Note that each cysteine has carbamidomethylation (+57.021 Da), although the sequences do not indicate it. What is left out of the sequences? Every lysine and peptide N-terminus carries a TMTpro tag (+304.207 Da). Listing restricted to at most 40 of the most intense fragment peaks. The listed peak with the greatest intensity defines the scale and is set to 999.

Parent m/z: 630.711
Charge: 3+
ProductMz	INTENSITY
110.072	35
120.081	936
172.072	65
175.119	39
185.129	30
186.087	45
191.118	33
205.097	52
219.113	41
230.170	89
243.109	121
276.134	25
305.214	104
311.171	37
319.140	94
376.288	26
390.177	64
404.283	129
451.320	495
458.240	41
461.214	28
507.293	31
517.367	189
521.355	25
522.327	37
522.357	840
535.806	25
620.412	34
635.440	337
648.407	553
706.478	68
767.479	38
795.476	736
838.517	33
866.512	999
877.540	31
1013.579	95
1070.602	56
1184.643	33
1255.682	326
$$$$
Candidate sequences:
- VLMFAFGNALAK (confidence 0.99)
Modified residues: only the fixed ones
Molecular formula: C77[13C]14H146N16[15N]4O20S
Calculated mass: 1889.1094 Da
Intensity explained: 94%
Backbone bonds with an ion: 11 of 11
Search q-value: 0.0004
Source protein: Large ribosomal subunit protein mL37 (MRPL37, A0A9F3QS82)
Taxon: Python bivittatus
Precursor neutral mass: 1889.111 Da
Residues whose order the peaks leave open: none
Peak identities: b5 (866.51), Imm-F (120.08), y2 (522.36), b4 (795.48), b3 (648.41), y1 (451.32), y3 (635.44), b9 (1255.68), b2 (517.37), b1 (404.28), GNA internal (243.11), cleaved tag (305.21), b6 (1013.58), FGN internal (319.14), y4 (706.48), GN internal (172.07), AFGN internal (390.18), b7 (1070.60), FG internal (205.10), NA internal (186.09), FA internal (219.11), a4 (767.48), a3 (620.41), FA-CO internal (191.12), b8 (1184.64), a5 (838.52), y6 (877.54), AL internal (185.13), a1 (376.29), AFG internal (276.13)

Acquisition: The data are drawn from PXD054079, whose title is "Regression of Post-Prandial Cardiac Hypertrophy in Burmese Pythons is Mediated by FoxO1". The sample originates from Python bivittatus. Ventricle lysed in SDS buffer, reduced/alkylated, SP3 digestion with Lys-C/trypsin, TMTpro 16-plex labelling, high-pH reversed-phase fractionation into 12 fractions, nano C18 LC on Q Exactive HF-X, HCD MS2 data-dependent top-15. The sample: material: heart ventricle tissue; mixed: pooled feeding timepoints (TMT multiplex). The proteins were cleaved with trypsin. Data acquired on Q Exactive HF-X. Where isotope peaks gave a fragment's charge, it was converted to its singly charged m/z.